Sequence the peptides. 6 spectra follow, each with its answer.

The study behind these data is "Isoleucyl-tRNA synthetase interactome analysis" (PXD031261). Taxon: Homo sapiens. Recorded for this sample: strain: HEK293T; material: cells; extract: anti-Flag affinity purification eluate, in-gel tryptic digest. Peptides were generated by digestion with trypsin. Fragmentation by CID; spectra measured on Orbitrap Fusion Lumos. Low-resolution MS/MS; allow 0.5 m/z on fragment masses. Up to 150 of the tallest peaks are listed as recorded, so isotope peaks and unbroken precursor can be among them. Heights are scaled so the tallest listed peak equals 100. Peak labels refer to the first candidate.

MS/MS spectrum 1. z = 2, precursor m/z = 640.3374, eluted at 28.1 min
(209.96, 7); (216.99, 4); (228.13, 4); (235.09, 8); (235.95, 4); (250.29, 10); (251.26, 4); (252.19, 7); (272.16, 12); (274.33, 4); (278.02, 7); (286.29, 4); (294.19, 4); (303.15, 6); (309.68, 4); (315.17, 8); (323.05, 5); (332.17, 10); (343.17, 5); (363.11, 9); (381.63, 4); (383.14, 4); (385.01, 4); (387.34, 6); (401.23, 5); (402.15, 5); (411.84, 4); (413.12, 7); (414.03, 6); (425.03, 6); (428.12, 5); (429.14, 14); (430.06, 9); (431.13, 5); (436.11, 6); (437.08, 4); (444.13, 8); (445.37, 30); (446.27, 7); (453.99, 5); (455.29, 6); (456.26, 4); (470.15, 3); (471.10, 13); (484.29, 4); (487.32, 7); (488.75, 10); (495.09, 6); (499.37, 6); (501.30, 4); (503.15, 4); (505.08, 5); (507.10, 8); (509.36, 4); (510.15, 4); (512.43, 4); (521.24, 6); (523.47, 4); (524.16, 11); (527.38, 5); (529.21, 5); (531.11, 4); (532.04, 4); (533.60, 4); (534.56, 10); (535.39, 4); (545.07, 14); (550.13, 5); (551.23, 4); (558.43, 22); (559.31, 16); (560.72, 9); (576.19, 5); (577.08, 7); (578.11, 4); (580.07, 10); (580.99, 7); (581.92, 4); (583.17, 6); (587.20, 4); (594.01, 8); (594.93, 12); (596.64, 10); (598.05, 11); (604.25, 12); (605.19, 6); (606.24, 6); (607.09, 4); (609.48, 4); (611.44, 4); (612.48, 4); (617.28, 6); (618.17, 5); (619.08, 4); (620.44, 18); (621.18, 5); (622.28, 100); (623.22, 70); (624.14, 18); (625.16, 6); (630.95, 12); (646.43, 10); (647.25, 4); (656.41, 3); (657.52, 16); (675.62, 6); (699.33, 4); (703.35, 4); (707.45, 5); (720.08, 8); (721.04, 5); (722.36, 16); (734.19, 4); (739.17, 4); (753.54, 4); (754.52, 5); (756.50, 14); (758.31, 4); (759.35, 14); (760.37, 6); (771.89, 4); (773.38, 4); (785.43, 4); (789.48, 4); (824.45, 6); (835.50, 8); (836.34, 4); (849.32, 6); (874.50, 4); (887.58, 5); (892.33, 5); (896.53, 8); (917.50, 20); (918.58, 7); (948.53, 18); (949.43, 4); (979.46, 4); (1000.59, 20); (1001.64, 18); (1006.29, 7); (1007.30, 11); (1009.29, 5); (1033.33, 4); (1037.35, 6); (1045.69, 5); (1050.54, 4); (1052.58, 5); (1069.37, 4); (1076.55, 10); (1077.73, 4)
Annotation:
ion	m/z
y3	332.17
y4	445.37
y5	558.43
y6	657.52
y7	756.50
y9	1045.69
b2	235.09
b4	524.16
b6	722.36
b7	835.50
b8	948.53
b9	1076.55
y3-17	315.17
b5-17	606.24
y4 iso1	446.27
b7 iso1	836.34
b8 iso1	949.43
b9 iso1	1077.73
Proposed peptide: AYQ(+0.98)C(+57.02)VVLLQGK
ID confidence: 98%
Modifications: deamidation on Q3 and carbamidomethylation on C4
Molecular formula: C57H94N14O17S
Theoretical neutral mass: 1278.6642 Da
Precursor error: -3.1 ppm

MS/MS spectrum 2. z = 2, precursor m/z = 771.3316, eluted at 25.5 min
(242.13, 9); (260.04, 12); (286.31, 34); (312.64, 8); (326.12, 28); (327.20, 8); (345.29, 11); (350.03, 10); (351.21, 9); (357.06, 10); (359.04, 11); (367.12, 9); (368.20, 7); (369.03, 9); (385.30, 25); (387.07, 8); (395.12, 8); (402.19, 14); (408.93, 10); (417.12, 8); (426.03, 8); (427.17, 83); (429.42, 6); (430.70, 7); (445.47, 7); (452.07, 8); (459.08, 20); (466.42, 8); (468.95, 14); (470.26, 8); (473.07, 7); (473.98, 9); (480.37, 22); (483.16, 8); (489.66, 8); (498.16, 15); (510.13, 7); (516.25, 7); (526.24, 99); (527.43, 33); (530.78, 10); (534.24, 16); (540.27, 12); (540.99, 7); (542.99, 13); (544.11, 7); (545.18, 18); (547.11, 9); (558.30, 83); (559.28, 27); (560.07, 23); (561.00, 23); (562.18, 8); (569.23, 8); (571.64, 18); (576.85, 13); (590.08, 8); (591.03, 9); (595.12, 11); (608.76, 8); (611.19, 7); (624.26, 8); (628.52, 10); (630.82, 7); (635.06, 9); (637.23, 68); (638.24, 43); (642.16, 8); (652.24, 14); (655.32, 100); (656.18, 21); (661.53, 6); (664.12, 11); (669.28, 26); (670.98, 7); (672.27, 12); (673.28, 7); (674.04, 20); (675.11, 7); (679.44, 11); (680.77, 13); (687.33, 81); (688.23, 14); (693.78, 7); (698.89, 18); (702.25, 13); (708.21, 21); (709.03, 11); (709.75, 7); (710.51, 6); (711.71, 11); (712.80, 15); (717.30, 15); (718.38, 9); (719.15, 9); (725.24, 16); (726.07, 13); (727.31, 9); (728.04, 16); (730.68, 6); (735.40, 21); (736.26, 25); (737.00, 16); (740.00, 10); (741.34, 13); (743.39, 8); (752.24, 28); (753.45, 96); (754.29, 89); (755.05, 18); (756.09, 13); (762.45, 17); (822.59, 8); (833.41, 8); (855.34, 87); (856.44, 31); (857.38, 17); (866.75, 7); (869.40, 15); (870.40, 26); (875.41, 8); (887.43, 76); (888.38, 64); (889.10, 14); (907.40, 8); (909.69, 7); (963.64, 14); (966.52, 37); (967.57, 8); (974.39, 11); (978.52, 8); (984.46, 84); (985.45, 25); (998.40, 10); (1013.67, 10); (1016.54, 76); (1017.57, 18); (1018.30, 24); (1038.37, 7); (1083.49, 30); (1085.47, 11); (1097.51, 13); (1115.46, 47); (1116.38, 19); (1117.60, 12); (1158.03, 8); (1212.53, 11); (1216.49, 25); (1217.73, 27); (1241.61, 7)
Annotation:
ion	m/z
y2	326.12
y3	427.17
y4	526.24
y5	655.32
y7	855.34
y8	984.46
y9	1083.49
b3	242.13
b6	558.30
b7	687.33
b9	887.43
b10	1016.54
b11	1115.46
b12	1216.49
y5-18	637.23
b6-18	540.27
b7-18	669.28
b9-18	869.40
b10-18	998.40
b11-18	1097.51
p-18^2	762.45
y4 iso1	527.43
b6 iso1	559.28
y5 iso1	656.18
b7 iso1	688.23
y7 iso1	856.44
y8 iso1	985.45
b10 iso1	1017.57
b11 iso1	1116.38
Proposed peptide: GPSGC(+57.02)VESLEVTC(+47.98)R
ID confidence: 90%
Modifications: carbamidomethylation on C5 and trioxidation on C13
Molecular formula: C59H100N18O26S2
Theoretical neutral mass: 1540.6498 Da
Precursor error: -0.7 ppm

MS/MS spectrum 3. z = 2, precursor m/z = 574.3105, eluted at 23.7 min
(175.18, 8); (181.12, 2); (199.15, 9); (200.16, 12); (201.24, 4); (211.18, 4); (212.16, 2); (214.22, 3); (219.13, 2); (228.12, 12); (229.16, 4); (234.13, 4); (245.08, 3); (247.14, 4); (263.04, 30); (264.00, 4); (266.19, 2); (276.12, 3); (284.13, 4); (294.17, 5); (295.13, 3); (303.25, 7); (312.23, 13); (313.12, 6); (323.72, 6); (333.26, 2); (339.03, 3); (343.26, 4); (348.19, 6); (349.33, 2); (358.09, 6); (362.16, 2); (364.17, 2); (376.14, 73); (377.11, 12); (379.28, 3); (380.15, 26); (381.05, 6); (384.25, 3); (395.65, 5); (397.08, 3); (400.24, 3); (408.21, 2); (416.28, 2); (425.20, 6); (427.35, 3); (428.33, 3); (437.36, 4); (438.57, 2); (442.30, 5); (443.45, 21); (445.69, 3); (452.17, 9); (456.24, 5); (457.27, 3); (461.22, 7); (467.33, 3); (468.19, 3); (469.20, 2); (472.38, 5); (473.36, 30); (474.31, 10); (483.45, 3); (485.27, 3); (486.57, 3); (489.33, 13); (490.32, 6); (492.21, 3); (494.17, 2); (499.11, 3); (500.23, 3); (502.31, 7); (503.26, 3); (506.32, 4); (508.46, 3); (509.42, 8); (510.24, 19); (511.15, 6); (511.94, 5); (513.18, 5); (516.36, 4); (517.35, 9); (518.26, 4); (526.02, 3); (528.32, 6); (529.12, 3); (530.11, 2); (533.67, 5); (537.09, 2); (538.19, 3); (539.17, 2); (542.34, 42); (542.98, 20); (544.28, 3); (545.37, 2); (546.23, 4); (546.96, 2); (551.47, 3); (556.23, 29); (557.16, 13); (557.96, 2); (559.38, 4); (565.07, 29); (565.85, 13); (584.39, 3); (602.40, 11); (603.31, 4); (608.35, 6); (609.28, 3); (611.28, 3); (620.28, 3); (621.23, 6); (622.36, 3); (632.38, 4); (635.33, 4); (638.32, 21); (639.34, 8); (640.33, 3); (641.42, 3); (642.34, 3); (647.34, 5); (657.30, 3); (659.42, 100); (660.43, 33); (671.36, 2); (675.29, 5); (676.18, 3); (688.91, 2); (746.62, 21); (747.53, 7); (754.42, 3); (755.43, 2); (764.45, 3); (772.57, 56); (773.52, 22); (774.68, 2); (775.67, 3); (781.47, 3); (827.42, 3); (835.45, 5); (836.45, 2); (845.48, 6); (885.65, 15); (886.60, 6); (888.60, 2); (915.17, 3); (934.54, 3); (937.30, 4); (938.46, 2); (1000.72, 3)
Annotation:
ion	m/z
y1	175.18
y2	303.25
y3	416.28
y4	473.36
y5	602.40
y6	659.42
y7	772.57
y8	885.65
y8^2	443.45
b2	263.04
b3	376.14
b4	489.33
b5	546.23
b6	675.29
b8	845.48
b2-18	245.08
b5-18	528.32
a3	348.19
b3 iso1	377.11
y4 iso1	474.31
y5 iso1	603.31
y6 iso1	660.43
y7 iso1	773.52
y8 iso1	886.60
Proposed peptide: M(+15.99)DLLGEGLKR
ID confidence: 99%
Modifications: oxidation on M1
Molecular formula: C48H86N14O16S
Theoretical neutral mass: 1146.6067 Da
Precursor error: -0.2 ppm
Termini: one end was not made by the enzyme

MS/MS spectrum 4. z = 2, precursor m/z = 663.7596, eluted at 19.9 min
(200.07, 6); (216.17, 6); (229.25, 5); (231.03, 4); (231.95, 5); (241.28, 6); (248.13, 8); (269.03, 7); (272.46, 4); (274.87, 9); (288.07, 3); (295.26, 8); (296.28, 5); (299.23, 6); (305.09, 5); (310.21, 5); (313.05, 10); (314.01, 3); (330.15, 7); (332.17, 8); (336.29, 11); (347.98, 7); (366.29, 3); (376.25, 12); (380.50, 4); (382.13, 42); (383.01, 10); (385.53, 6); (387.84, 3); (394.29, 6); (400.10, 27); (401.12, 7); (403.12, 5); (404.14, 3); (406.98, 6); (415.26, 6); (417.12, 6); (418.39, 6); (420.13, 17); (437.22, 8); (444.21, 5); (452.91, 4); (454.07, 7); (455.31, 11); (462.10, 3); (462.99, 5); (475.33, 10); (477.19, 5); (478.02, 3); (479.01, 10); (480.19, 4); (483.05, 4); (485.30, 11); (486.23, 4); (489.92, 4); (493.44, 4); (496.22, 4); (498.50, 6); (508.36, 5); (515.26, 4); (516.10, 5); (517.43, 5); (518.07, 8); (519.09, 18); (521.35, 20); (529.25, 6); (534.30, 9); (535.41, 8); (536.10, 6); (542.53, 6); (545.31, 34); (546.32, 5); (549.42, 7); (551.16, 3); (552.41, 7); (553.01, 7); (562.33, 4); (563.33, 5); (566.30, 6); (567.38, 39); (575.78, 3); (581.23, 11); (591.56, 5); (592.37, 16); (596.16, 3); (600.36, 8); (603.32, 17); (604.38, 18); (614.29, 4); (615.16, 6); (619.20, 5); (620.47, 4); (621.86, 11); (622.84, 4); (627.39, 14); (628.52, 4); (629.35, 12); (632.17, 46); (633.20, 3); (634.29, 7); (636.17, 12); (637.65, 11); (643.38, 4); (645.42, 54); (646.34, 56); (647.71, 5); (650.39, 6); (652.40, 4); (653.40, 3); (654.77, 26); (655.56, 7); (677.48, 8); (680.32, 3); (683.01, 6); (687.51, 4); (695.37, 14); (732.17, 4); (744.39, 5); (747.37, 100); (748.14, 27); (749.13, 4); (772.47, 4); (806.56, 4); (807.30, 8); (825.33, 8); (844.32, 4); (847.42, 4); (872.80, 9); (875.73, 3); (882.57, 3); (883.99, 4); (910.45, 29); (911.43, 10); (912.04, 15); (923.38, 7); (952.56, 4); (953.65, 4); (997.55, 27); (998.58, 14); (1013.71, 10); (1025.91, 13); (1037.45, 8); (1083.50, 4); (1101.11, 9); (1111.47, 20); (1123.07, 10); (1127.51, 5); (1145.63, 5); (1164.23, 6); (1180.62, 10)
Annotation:
ion	m/z
y3	485.30
y4	632.17
y5	747.37
y6	910.45
y7	997.55
y8	1111.47
b2	216.17
b3	330.15
b6	695.37
y4-18	614.29
b5-18	562.33
b5-17	563.33
b7-17	825.33
p-18^2	654.77
y3 iso1	486.23
y4 iso1	633.20
y6 iso1	911.43
y7 iso1	998.58
Proposed peptide: QSNSYDM(+15.99)FM(+31.99)R
ID confidence: 85%
Modifications: oxidation on M7 and dioxidation on M9
Molecular formula: C53H79N15O21S2
Theoretical neutral mass: 1325.5016 Da
Precursor error: +2.3 ppm

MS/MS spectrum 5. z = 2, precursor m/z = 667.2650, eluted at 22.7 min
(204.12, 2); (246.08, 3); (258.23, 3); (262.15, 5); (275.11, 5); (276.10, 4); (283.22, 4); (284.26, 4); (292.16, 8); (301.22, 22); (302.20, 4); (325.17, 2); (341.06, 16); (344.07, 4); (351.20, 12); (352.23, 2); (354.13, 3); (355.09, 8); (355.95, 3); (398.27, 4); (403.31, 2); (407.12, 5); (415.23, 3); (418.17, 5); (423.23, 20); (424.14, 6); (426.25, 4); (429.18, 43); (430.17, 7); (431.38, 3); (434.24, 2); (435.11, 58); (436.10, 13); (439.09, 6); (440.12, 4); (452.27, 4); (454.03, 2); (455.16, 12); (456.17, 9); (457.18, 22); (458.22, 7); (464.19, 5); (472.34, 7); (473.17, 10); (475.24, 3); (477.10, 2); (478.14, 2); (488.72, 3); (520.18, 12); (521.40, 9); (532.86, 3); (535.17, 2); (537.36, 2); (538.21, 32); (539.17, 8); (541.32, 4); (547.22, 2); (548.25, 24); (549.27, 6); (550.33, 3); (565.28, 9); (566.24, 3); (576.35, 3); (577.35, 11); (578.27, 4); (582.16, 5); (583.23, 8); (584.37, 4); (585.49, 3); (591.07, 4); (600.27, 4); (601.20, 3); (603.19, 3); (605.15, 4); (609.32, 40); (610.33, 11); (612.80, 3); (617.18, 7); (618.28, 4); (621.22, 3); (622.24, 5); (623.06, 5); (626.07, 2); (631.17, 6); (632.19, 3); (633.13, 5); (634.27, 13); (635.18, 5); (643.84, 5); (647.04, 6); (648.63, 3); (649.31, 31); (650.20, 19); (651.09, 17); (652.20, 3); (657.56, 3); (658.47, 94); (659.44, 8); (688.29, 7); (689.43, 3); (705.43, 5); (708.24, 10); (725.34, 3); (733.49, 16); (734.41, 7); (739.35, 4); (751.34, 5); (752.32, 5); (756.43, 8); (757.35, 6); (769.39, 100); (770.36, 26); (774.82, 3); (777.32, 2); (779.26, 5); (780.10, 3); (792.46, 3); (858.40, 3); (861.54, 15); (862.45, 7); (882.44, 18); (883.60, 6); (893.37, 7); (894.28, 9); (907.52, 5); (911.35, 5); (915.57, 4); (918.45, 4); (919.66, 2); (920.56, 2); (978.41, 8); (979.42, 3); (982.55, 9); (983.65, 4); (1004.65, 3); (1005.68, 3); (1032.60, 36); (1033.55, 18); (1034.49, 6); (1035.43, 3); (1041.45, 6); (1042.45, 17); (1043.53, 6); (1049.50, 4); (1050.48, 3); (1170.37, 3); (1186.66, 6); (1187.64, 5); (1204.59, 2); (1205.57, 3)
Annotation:
ion	m/z
y3	423.23
y4	538.21
y5	609.32
y6	769.39
y7	882.44
y8	1042.45
y9	1205.57
b2	292.16
b4	565.28
b5	725.34
b7	911.35
y4-18	520.18
y6-18	751.34
y6-17	752.32
b2-17	275.11
b3-17	435.11
b4-18	547.22
b4-17	548.25
b5-17	708.24
b6-17	779.26
b7-18	893.37
b7-17	894.28
b9-17	1170.37
p-18^2	658.47
b3-17 iso1	436.10
y4 iso1	539.17
b4-17 iso1	549.27
b4 iso1	566.24
y5 iso1	610.33
y6 iso1	770.36
b6-17 iso1	780.10
y7 iso1	883.60
y8 iso1	1043.53
Proposed peptide: QM(+31.99)C(+57.02)IC(+57.02)ADFEK
ID confidence: 90%
Modifications: dioxidation on M2, carbamidomethylation on C3 and carbamidomethylation on C5
Molecular formula: C53H84N14O20S3
Theoretical neutral mass: 1332.5148 Da
Precursor error: +0.5 ppm

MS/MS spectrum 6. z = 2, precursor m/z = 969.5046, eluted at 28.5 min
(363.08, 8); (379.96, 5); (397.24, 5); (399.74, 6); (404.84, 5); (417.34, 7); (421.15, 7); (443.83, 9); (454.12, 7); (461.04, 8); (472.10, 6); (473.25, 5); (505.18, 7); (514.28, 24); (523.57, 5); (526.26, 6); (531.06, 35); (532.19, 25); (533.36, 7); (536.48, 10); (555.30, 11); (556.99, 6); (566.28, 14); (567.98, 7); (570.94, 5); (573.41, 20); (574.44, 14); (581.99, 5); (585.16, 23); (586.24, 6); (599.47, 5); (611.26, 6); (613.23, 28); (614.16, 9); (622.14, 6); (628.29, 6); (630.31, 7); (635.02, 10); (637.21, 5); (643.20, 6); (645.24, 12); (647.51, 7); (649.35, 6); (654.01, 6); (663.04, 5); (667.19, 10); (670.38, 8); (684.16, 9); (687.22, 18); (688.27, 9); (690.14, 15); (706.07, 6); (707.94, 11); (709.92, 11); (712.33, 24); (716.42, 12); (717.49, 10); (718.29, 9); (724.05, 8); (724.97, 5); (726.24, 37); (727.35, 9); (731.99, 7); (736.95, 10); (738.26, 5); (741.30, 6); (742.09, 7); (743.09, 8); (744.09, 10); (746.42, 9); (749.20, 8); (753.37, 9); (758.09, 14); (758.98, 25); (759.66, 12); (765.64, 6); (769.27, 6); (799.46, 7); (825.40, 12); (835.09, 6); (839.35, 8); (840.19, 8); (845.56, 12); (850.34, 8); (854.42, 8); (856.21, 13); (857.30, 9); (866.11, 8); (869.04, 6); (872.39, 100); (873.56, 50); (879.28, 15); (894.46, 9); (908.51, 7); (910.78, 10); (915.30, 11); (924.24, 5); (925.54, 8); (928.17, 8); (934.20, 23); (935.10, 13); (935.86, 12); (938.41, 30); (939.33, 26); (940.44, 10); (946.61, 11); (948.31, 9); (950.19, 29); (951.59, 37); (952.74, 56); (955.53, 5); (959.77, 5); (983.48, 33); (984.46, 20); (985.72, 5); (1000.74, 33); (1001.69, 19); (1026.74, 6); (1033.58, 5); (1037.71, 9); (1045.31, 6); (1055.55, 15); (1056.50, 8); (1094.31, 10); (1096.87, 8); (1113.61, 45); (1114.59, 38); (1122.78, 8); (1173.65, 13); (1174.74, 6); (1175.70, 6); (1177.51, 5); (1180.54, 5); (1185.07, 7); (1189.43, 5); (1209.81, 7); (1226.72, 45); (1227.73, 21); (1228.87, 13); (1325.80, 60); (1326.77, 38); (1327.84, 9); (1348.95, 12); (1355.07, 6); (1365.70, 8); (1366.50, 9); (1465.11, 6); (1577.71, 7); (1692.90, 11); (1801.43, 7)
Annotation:
ion	m/z
y5	573.41
y8	872.39
y9	1000.74
y10	1113.61
y11	1226.72
y12	1325.80
y16^2	934.20
b3	363.08
b4	514.28
b5	613.23
b6	712.33
b7	825.40
b8	938.41
b12	1365.70
b14	1577.71
y5-18	555.30
y6-17	670.38
a5	585.16
b5 iso1	614.16
y8 iso1	873.56
y9 iso1	1001.69
y10 iso1	1114.59
y11 iso1	1227.73
y12 iso1	1326.77
Proposed peptide: AYQC(+47.98)VVLLQGKNPDITK
ID confidence: 85%
Modifications: trioxidation on C4
Molecular formula: C84H140N22O28S
Theoretical neutral mass: 1936.9928 Da
Precursor error: +0.9 ppm